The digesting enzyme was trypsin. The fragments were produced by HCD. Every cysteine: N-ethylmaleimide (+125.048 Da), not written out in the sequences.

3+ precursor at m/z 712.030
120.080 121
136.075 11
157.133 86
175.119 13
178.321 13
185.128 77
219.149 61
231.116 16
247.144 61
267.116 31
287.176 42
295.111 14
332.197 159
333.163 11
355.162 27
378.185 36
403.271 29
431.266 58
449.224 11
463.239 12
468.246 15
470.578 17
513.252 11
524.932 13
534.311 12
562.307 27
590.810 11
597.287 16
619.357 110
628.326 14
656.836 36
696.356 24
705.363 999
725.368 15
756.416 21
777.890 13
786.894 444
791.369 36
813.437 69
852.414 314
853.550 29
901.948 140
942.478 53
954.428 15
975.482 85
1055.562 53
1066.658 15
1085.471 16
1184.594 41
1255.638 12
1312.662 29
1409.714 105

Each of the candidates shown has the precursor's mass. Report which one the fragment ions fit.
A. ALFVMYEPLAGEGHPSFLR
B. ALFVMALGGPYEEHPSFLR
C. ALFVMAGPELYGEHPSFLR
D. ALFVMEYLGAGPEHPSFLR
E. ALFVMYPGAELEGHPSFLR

The answer is E. Matched b and y ions per candidate: 16 for A, 11 for B, 12 for C, 11 for D and 21 for E.

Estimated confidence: 99%
Peaks accounted for: 175.119 -> y1, 619.357 -> y5, 756.416 -> y6, 813.437 -> y7, 942.478 -> y8, 1055.562 -> y9, 1255.638 -> y11, 628.326 -> y11++, 1312.662 -> y12, 656.836 -> y12++, 1409.714 -> y13, 705.363 -> y13++, 786.894 -> y14++, 852.414 -> y15++, 901.948 -> y16++, 975.482 -> y17++, 185.128 -> b2, 332.197 -> b3, 431.266 -> b4, 562.307 -> b5, 725.368 -> b6, 696.356 -> y13-H2O++, 777.890 -> y14-H2O++, 157.133 -> a2, 403.271 -> a4, 534.311 -> a5, 219.149 -> internal FV-CO, 231.116 -> internal VM, 247.144 -> internal FV, 267.116 -> internal MY-CO, 295.111 -> internal MY, 355.162 -> internal PGAE, 378.185 -> internal FVM, 468.246 -> internal PGAEL, 597.287 -> internal PGAELE, 120.080 -> Imm-F, 136.075 -> Imm-Y